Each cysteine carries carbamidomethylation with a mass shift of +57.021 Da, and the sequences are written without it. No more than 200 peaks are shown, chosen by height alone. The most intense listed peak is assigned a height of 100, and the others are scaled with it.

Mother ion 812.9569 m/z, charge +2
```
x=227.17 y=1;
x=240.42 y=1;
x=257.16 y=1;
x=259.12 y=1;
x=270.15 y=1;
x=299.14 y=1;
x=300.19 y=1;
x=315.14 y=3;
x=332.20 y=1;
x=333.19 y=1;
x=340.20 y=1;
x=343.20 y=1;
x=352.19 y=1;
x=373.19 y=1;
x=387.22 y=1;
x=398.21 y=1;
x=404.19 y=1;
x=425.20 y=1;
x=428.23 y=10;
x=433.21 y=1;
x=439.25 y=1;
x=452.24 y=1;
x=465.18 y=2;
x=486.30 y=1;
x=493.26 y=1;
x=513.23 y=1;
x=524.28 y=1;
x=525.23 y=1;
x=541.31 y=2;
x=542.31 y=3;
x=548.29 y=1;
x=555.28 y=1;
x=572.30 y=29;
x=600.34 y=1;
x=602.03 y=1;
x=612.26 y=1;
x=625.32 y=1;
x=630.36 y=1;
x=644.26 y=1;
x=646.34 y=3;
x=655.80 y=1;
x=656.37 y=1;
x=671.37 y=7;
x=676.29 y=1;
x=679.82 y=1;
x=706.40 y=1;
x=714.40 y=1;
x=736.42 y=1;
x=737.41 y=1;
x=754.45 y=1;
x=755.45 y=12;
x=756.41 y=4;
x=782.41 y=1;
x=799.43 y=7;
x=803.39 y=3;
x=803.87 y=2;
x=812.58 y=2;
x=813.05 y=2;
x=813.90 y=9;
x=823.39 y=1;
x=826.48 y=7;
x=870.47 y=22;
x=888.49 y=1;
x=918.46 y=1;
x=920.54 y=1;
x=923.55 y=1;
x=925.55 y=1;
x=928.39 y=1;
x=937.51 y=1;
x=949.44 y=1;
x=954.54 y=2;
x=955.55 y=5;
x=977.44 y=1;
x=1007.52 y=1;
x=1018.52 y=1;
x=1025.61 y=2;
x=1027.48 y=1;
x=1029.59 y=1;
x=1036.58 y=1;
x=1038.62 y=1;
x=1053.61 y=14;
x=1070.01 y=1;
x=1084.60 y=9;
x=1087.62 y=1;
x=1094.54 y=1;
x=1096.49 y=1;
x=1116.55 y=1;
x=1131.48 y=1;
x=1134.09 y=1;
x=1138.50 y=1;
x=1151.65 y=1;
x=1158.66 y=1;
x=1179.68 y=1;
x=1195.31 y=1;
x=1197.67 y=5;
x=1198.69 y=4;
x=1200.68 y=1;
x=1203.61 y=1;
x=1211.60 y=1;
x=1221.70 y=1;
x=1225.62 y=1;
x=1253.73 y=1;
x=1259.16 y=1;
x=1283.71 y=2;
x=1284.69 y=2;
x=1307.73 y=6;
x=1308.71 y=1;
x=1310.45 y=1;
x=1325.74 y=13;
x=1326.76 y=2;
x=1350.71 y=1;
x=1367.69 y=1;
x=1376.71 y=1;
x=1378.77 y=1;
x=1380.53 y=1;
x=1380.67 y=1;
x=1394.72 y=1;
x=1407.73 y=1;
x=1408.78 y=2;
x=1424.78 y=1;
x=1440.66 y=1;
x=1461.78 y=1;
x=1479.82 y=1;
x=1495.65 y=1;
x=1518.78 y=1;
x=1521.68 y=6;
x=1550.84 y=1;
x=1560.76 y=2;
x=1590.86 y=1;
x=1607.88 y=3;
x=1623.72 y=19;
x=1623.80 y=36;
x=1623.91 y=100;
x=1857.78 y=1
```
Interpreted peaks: 572.30 y(5), 671.37 y(6) +V, 799.43 y(7) +Q, 870.47 y(8) +A, 1084.60 y(9) +K(+86.04), 1197.67 y(10) +L, 1325.74 y(11) +Q, 756.41 y(12)²⁺ +W, 428.23 b(3) +IWQ, 541.31 b(4) +L, 755.45 b(5) +K(+86.04), 826.48 b(6) +A, 954.54 b(7) +Q, 1053.61 b(8) +V, 1221.70 b(10) +PA, 257.16 y(2)-H2O, 555.28 y(5)-NH3, 782.41 y(7)-NH3, 1179.68 y(10)-H2O, 1307.73 y(11)-H2O, 1308.71 y(11)-NH3, 524.28 b(4)-NH3, 937.51 b(7)-NH3, 1036.58 b(8)-NH3, 1461.78 b(12)-NH3, 1025.61 a(8), 315.14 internal WQ
ID: IWQLK(+86.04)AQVPAEQK
Estimated probability: 90%
Next best: n/a
Modified residues: hydroxyisobutyrylation on K5 | Molecular formula: C75H121N19O21 | Monoisotopic mass: 1623.8984 Da | Precursor mass error: +0.5 ppm | Share of listed intensity explained: 37% | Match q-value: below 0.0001 | Protein match: Sulfite oxidase, mitochondrial (Suox, Q8R086) | Location: 491-503 | Residues the ladder does not order: P9-A10, E11-K13

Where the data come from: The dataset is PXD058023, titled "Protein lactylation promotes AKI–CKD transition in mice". Sampled organism(s): Mus musculus. The sample: material: kidney. The peptides result from digestion with trypsin. Run on timsTOF Pro. These are deconvoluted peaks, so an ion of higher charge, the precursor included, can appear at its 1+ m/z.